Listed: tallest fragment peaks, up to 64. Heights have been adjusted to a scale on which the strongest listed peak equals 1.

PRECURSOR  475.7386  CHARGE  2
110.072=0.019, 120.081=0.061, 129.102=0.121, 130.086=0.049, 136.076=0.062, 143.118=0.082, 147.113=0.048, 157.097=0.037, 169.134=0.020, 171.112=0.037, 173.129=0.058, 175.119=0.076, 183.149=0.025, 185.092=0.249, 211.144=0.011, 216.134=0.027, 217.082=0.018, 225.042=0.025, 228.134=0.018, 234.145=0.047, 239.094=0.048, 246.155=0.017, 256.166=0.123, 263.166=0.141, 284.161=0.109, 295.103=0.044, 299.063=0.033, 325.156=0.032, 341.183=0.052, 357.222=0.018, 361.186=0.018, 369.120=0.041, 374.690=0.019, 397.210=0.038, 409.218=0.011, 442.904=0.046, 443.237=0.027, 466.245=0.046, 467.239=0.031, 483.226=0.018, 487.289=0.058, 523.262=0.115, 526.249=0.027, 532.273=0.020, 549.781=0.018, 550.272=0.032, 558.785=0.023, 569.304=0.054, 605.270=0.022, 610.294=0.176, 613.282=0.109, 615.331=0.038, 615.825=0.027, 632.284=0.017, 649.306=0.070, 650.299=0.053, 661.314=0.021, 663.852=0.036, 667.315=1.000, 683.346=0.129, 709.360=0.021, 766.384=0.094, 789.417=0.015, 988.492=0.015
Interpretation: [+42.0106]-AAVGSGGYAR (prob. 99%)
Molecular formula: C40H63N13O14; Backbone bonds with an ion: 8 of 9; Observed mass: 949.463 Da
Assignments: imm. Y = 136.08, internal-AV-CO = 143.12, a2+ = 157.10, internal-AV = 171.11, y1+ = 175.12, b2+ = 185.09, internal-AVG = 228.13, y2+ = 246.16, a3+ = 256.17, b3+ = 284.16, y7-H2O++ = 325.16, b4+ = 341.18, y8-H2O++ = 374.69, y3+ = 409.22, y4+ = 466.25, y5+ = 523.26, y6+ = 610.29, y7-H2O+ = 649.31, y7+ = 667.32, y8+ = 766.38

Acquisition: The biological material was derived from Homo sapiens. The digesting enzyme was trypsin. Ion dissociation was performed by HCD.